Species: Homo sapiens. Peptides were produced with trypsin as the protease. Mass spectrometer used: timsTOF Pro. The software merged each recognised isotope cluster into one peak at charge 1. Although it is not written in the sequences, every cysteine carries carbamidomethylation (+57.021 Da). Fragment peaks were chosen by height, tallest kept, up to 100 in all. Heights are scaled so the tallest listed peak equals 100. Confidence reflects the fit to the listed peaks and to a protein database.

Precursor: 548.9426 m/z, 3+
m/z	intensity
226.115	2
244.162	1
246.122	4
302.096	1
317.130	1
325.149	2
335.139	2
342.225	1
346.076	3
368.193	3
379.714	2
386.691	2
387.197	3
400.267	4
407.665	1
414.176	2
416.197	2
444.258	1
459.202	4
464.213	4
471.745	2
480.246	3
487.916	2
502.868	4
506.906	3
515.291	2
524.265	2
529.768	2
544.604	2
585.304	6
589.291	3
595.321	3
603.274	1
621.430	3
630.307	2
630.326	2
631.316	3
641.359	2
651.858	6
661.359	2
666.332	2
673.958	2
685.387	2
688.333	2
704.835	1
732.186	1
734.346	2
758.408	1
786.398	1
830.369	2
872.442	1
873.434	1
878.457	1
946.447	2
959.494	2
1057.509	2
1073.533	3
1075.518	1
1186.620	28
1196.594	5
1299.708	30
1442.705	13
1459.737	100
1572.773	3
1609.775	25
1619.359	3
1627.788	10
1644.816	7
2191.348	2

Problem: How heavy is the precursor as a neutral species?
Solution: 1643.806 Da, found by subtracting 1.00728 from the m/z and multiplying the difference by 3.

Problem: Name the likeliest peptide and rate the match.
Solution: GQCIINSNKDDRPK - 99%

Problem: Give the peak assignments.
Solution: 244.162 y2+; 379.714 y6++; 400.267 y3+; 459.202 b4+; 471.745 y8-NH3++; 480.246 y8++; 515.291 y4+; 585.304 y10-NH3++; 630.326 y5+; 641.359 y11-H2O++; 758.408 y6+; 872.442 y7+; 959.494 y8+; 1073.533 y9+; 1186.620 y10+; 1299.708 y11+; 1442.705 y12-NH3+; 1459.737 y12+; 1644.816 precursor+

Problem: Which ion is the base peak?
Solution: The ion observed at m/z 1459.737 is y12+. It represents the last 12 residues (CIINSNKDDRPK), charge 1+.